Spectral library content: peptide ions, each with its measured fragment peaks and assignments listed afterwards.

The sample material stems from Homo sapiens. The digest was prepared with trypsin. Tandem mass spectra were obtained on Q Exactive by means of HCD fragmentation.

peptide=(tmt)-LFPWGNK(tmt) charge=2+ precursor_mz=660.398
<peaks>
(120.081 | 0.13) <Imm-F>
(136.076 | 0.06)
(157.133 | 0.02)
(158.092 | 0.01)
(159.092 | 0.13) <Imm-W>
(169.134 | 0.02)
(173.129 | 0.01)
(173.150 | 0.05)
(175.119 | 0.08)
(176.160 | 0.03)
(183.113 | 0.04)
(186.153 | 0.04)
(187.144 | 0.02)
(188.160 | 0.06)
(197.128 | 0.01)
(199.108 | 0.05)
(201.124 | 0.01)
(215.139 | 0.01)
(217.134 | 0.02)
(227.103 | 0.05)
(229.167 | 0.04)
(229.187 | 0.01)
(230.158 | 0.01)
(230.170 | 1.00) <tag ion>
(233.165 | 0.03)
(248.181 | 0.24)
(256.145 | 0.03) <int. PW-CO>
(284.139 | 0.03) <int. PW>
(285.087 | 0.02)
(300.671 | 0.02)
(313.244 | 0.02)
(315.260 | 0.33) <a1>
(317.203 | 0.01)
(332.193 | 0.01)
(342.252 | 0.01)
(342.270 | 0.02)
(343.254 | 0.58) <b1>
(345.197 | 0.16)
(354.214 | 0.01)
(359.213 | 0.01)
(365.239 | 0.10)
(371.240 | 0.01)
(376.276 | 0.20) <y1>
(390.256 | 0.02)
(414.744 | 0.02)
(415.740 | 0.02) <y5^2>
(418.250 | 0.08)
(430.287 | 0.04)
(440.254 | 0.02)
(446.334 | 0.02)
(458.281 | 0.15)
(462.328 | 0.12) <a2>
(473.214 | 0.01)
(473.292 | 0.03) <y2-NH3>
(487.310 | 0.02)
(489.323 | 0.01)
(490.322 | 0.43) <b2>
(503.282 | 0.01)
(503.341 | 0.03)
(506.319 | 0.02)
(513.325 | 0.02)
(531.277 | 0.09)
(531.334 | 0.13)
(543.372 | 0.02)
(547.341 | 0.26) <y3>
(571.367 | 0.12)
(573.309 | 0.01)
(601.308 | 0.01)
(616.423 | 0.01)
(619.363 | 0.08)
(632.325 | 0.02)
(636.270 | 0.01)
(644.421 | 0.07)
(654.401 | 0.04)
(672.360 | 0.01)
(672.412 | 0.08)
(676.357 | 0.02)
(699.403 | 0.02)
(727.400 | 0.03)
(730.395 | 0.01)
(733.420 | 0.13) <y4>
(745.462 | 0.02) <a4>
(748.405 | 0.07)
(758.461 | 0.06)
(772.414 | 0.01)
(772.927 | 0.01)
(773.455 | 0.03) <b4>
(786.421 | 0.04)
(804.446 | 0.02)
(827.481 | 0.04)
(830.473 | 0.46) <b5>
(832.444 | 0.02)
(845.457 | 0.06)
(879.500 | 0.04)
(945.508 | 0.02)
(977.541 | 0.15) <y6>
(1090.627 | 0.03)
(1134.569 | 0.01)
(1161.660 | 0.03)
(1162.660 | 0.09)
</peaks>
Probability correct: 99%

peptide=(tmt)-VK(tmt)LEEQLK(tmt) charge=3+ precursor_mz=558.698
<peaks>
(120.081 | 0.05)
(133.043 | 0.02)
(136.076 | 0.06)
(155.126 | 0.05)
(157.133 | 0.02)
(173.150 | 0.06)
(175.119 | 0.06)
(176.160 | 0.06)
(186.153 | 0.05)
(188.160 | 0.06)
(197.129 | 0.02)
(222.157 | 0.04)
(229.167 | 0.04)
(230.171 | 1.00) <tag ion>
(230.182 | 0.02)
(240.098 | 0.02)
(248.181 | 0.30)
(301.245 | 0.13) <a1>
(322.227 | 0.03)
(329.239 | 0.17) <b1>
(329.756 | 0.06)
(330.272 | 0.02)
(335.241 | 0.02) <b2-NH3^2>
(343.253 | 0.05)
(343.752 | 0.12) <b2^2>
(365.240 | 0.02)
(367.234 | 0.02)
(376.253 | 0.02)
(376.277 | 0.41) <y1>
(386.297 | 0.07)
(400.295 | 0.06) <b3^2>
(450.818 | 0.07)
(464.816 | 0.25) <b4^2>
(468.294 | 0.02)
(473.326 | 0.02)
(475.349 | 0.01)
(477.322 | 0.03)
(489.361 | 0.21) <y2>
(497.788 | 0.02)
(506.321 | 0.03)
(515.341 | 0.12)
(526.327 | 0.07)
(529.338 | 0.23) <b5^2>
(529.374 | 0.03)
(532.380 | 0.02)
(537.662 | 0.02)
(537.851 | 0.05)
(547.320 | 0.02)
(553.025 | 0.12) <prec-NH3^3>
(563.338 | 0.02)
(579.368 | 0.11)
(592.865 | 0.03)
(593.367 | 0.26) <b6^2>
(600.393 | 0.09) <y3-NH3>
(617.420 | 0.11) <y3>
(627.848 | 0.04)
(635.912 | 0.03)
(636.365 | 0.02)
(645.463 | 0.02)
(649.909 | 0.06) <b7^2>
(658.918 | 0.02)
(673.426 | 0.13) <y7^2>
(683.424 | 0.02)
(686.496 | 0.02) <b2>
(722.963 | 0.11)
(728.454 | 0.02) <y4-H2O>
(744.468 | 0.02)
(746.463 | 0.16) <y4>
(749.968 | 0.05)
(750.471 | 0.06)
(758.483 | 0.26)
(758.981 | 0.44)
(759.481 | 0.45)
(760.484 | 0.59)
(772.500 | 0.05)
(774.500 | 0.02)
(857.492 | 0.02) <y5-H2O>
(875.506 | 0.06) <y5>
(899.544 | 0.02)
(900.543 | 0.03)
(900.629 | 0.02) <a4>
(902.551 | 0.02)
(903.547 | 0.03)
(928.628 | 0.02) <b4>
(988.587 | 0.14) <y6>
(1029.682 | 0.02)
(1057.672 | 0.04) <b5>
(1141.684 | 0.02)
(1142.679 | 0.02)
(1159.697 | 0.02)
(1185.731 | 0.04) <b6>
(1191.739 | 0.03)
(1259.766 | 0.02)
(1290.800 | 0.05)
(1341.816 | 0.02)
(1357.827 | 0.09)
(1359.827 | 0.09)
(1361.830 | 0.07)
(1365.842 | 0.16)
(1621.124 | 0.02)
</peaks>
Probability correct: 99%